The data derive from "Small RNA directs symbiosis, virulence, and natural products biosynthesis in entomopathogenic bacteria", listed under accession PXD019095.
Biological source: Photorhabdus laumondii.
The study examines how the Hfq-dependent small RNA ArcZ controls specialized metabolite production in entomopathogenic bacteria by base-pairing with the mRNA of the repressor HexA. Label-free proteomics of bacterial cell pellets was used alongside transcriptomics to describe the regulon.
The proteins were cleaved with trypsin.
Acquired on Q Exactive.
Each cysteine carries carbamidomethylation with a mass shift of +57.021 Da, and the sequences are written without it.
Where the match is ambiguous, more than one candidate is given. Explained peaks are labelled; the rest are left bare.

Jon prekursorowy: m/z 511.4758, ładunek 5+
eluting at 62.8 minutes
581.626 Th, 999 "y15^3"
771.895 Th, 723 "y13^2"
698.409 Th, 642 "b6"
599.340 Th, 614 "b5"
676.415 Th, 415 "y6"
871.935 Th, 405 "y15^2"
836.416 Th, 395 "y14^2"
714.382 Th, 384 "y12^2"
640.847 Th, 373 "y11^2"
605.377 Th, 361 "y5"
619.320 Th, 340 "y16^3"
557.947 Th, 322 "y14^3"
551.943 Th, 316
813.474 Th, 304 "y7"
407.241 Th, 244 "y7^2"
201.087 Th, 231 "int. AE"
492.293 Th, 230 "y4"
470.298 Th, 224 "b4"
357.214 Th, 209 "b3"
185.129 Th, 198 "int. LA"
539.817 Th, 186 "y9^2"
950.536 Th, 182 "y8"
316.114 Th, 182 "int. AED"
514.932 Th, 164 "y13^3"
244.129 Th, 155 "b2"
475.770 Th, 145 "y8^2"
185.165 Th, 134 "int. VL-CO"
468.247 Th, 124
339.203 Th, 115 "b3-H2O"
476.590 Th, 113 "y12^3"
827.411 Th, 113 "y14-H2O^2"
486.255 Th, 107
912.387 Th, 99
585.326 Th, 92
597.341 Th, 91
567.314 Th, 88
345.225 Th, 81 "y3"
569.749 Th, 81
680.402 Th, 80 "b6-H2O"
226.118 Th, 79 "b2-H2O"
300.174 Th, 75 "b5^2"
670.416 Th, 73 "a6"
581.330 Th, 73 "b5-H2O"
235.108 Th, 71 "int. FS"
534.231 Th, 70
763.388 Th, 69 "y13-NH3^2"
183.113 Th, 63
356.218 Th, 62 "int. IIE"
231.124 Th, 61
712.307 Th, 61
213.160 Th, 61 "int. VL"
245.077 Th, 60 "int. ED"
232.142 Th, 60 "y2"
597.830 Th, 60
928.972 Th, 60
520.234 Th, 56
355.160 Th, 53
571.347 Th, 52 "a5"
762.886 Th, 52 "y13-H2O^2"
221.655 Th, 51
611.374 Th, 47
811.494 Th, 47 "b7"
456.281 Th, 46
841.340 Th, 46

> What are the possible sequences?
1) DKIIEVLAEDFSDKHHALFLGR | 0.99

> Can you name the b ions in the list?
b2, b3, b4, b5, b6 and b7.

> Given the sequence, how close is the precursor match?
The computed m/z is 511.4750; the error is therefore +1.5 ppm.